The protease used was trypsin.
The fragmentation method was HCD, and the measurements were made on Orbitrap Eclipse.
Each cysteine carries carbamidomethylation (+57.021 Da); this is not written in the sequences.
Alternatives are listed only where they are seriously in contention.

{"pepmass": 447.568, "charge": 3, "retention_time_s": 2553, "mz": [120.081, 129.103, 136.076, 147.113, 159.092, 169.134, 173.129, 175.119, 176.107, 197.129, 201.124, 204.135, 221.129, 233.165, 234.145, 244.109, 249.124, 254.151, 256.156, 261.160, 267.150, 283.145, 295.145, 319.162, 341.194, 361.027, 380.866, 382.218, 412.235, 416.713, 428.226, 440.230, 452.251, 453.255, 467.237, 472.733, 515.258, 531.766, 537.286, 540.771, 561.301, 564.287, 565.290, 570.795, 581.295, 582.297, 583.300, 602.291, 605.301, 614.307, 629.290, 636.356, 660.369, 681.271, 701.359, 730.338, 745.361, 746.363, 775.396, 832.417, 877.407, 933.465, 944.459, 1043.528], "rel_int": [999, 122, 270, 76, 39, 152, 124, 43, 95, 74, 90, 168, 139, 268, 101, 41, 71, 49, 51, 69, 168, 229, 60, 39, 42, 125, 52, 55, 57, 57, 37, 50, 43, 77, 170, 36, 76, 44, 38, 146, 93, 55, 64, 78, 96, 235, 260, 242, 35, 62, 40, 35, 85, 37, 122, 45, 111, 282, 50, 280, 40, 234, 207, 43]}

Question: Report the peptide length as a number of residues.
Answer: 12 residues long.

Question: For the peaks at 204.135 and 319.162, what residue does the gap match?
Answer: A gap of 115.027 fits aspartate (D), residue mass 115.027.

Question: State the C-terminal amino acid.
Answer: K (lysine).

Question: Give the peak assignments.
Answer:
120.081 imm(F)
129.103 y1-H2O
147.113 y1
204.135 y2
233.165 a2
261.160 b2
319.162 y3
416.713 y8 2+
467.237 y9 2+
531.766 y10-H2O 2+
540.771 y10 2+
561.301 y5
605.301 y11-H2O 2+
614.307 y11 2+
660.369 y6
775.396 y7
832.417 y8
877.407 b8-NH3
933.465 y9

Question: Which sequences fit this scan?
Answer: IFFTGDVNKDGK
Assignment confidence: 99%
Looks chimeric with: LSPVGWVSSSHGK (3+), giving b2 201.124, y3 341.194, y4 428.226, y5 515.258, y6 602.291, y7 701.359, y9 944.459, y10 1043.528